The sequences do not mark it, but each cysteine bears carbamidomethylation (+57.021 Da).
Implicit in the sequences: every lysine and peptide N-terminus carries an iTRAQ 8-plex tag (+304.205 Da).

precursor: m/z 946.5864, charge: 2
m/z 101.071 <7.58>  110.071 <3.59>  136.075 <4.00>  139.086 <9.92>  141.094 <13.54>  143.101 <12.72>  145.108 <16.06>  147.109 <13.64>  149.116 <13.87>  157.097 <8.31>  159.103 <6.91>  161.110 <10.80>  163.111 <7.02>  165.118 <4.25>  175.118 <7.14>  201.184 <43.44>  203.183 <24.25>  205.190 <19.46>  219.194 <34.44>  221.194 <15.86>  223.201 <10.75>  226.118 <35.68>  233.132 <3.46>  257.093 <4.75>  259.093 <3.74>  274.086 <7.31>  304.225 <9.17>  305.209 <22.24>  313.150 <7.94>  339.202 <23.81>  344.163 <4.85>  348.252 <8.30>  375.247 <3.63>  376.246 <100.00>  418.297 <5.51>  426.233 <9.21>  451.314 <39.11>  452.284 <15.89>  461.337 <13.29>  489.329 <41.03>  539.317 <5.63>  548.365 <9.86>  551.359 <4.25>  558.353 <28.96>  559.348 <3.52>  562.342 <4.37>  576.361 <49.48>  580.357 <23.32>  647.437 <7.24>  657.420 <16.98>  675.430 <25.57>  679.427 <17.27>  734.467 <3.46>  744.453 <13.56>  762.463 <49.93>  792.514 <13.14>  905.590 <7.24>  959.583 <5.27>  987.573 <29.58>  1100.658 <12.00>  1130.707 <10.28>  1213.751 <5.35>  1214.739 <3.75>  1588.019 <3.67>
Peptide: ALSVSPQILVEK, probability 0.99
Elemental formula: C72[13C]14H150N20[15N]2O24
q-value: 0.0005
Protein: Carbamoyl phosphate synthase arginine-specific large chain (PHATRDRAFT_24195, B7GEG8)
Organism: Phaeodactylum tricornutum
Precursor neutral mass: 1891.158 Da
Order not fixed by the main ion series: P6-Q7
Identified fragments:
101.071	Imm-Q
226.118	internal-PQ
305.209	intact tag
313.150	internal-SPQ
339.202	internal-PQI
348.252	a1
376.246	b1
426.233	internal-SPQI
451.314	y1
452.284	internal-PQIL
461.337	a2
489.329	b2
548.365	a3
558.353	b3-H2O
562.342	y2-H2O
576.361	b3
580.357	y2
647.437	a4
657.420	b4-H2O
675.430	b4
679.427	y3
734.467	a5
744.453	b5-H2O
762.463	b5
792.514	y4
905.590	y5
959.583	a7
987.573	b7
1100.658	b8
1130.707	y7
1213.751	b9

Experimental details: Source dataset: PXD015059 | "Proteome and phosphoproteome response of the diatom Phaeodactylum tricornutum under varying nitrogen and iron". Sample source (organism): Phaeodactylum tricornutum. Digest: trypsin. The instrument was LTQ Orbitrap Velos.